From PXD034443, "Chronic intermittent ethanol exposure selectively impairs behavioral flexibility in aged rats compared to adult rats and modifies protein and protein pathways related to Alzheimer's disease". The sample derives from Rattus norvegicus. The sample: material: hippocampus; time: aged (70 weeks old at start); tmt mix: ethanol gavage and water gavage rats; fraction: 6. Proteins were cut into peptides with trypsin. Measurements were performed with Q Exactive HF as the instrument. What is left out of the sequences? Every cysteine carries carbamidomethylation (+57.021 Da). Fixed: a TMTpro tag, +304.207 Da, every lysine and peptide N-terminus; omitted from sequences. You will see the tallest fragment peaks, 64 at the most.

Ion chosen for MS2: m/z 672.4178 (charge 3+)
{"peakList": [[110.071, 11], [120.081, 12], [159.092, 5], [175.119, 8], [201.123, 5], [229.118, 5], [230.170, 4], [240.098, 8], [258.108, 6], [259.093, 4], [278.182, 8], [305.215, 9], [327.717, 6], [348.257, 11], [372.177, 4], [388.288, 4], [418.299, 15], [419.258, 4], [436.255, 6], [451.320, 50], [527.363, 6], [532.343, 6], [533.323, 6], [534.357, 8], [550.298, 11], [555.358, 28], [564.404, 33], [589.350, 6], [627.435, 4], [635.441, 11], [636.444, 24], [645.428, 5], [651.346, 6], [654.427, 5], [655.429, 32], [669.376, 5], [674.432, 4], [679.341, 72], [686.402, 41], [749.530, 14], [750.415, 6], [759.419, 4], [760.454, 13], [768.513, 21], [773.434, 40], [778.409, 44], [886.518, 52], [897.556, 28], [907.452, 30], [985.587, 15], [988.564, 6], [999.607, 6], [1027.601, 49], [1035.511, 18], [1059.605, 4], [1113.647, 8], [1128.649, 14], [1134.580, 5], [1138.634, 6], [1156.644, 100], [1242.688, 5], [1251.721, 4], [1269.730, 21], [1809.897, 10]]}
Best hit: LHVLEEELLALK 0.99
PTMs: only the fixed ones | Calculated monoisotopic mass: 2014.2324 Da | Bond coverage: 6 of 11 | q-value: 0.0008 | Residues whose order the peaks leave open: L4-L9
Marked peaks: {"immonium H": 110.071, "b2++": 278.182, "whole tag": 305.215, "b3++": 327.717, "b1": 418.299, "y1": 451.320, "a2": 527.363, "y11+++": 533.323, "b2": 555.358, "y2": 564.404, "y3": 635.441, "b3": 654.427}